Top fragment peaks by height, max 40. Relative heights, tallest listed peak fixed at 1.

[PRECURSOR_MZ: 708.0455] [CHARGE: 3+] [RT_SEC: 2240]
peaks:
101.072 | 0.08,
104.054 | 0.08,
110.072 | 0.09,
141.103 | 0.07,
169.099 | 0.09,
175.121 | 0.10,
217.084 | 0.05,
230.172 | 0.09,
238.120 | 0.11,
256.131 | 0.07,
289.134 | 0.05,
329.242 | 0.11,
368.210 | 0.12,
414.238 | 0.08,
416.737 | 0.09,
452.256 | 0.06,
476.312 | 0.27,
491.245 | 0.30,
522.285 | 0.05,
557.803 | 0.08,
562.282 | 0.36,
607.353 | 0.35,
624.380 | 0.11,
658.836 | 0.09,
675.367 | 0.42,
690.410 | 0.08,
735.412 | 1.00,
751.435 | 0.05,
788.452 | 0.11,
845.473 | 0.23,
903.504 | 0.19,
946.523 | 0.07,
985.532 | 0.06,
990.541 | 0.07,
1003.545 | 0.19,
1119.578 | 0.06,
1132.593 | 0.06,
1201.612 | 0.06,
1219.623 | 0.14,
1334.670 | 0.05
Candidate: (+229.16)-VFMQPASEGTGIIAGGAMR
Probability correct: 99%
Runners-up: none in contention
PTMs: a TMT 6/10/11-plex tag on the N-terminus
Elemental formula: C89[13C]4H153N24[15N]O27S2
Mass error: +11.0 ppm
Bond coverage: 14 of 18
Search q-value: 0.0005
Precursor neutral mass: 2121.115 Da
Residues whose order the peaks leave open: P5-A6, G15-M18
Annotation: {"101.072": "Q immonium", "104.054": "M immonium", "141.103": "internal PA-CO", "169.099": "internal PA", "175.121": "y1", "217.084": "internal SE", "230.172": "tag ion", "238.120": "internal PAS-H2O", "256.131": "internal PAS", "289.134": "y2-NH3", "329.242": "b1", "476.312": "b2", "491.245": "y5", "562.282": "y6", "607.353": "b3", "675.367": "y7", "735.412": "b4", "788.452": "y8", "845.473": "y9", "903.504": "b6", "946.523": "y10", "985.532": "y11-H2O", "990.541": "b7", "1003.545": "y11", "1119.578": "b8", "1132.593": "y12", "1201.612": "y13-H2O", "1219.623": "y13", "1334.670": "b11"}

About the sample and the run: Peptides were produced with trypsin as the protease. Fragmentation: HCD.